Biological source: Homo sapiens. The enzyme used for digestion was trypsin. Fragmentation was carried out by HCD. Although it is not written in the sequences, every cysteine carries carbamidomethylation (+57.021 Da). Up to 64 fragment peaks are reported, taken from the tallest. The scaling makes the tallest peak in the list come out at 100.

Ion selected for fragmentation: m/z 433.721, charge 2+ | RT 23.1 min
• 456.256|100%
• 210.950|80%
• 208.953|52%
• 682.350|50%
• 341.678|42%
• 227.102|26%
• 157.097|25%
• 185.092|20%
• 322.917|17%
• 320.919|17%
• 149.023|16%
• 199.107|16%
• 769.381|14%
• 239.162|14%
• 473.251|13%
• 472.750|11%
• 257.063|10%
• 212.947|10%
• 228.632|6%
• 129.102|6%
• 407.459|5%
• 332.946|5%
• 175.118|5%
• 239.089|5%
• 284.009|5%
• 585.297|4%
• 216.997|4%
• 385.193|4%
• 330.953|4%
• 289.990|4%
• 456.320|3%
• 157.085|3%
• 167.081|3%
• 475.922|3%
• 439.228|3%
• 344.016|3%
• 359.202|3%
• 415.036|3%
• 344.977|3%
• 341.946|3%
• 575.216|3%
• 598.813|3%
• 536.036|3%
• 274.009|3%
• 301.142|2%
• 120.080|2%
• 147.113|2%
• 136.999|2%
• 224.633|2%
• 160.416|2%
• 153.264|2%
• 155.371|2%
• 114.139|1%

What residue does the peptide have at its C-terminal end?
That is arginine (R).

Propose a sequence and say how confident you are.
1) PSPQ(deam)PSPR: 0.99

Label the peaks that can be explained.
| m/z | ion |
|---|---|
| 456.256 | y4+ |
| 682.350 | y6+ |
| 341.678 | y6++ |
| 227.102 | PQ(deam) internal |
| 157.097 | a2+ |
| 185.092 | b2+ |
| 199.107 | PQ(deam)-CO internal |
| 769.381 | y7+ |
| 228.632 | y4++ |
| 175.118 | y1+ |
| 585.297 | y5+ |
| 385.193 | y7++ |
| 167.081 | b2-H2O+ |
| 439.228 | y4-NH3+ |
| 359.202 | y3+ |

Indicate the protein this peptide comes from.
Serine/arginine repetitive matrix protein 2 (SRRM2, Q9UQ35), residues 2701 to 2708.

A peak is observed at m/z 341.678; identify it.
m/z 341.678 corresponds to y6++, i.e. the last 6 residues (PQPSPR), charge 2+.

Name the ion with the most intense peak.
Assignment for m/z 456.256: y4+, i.e. the last 4 residues (PSPR), charge 1+.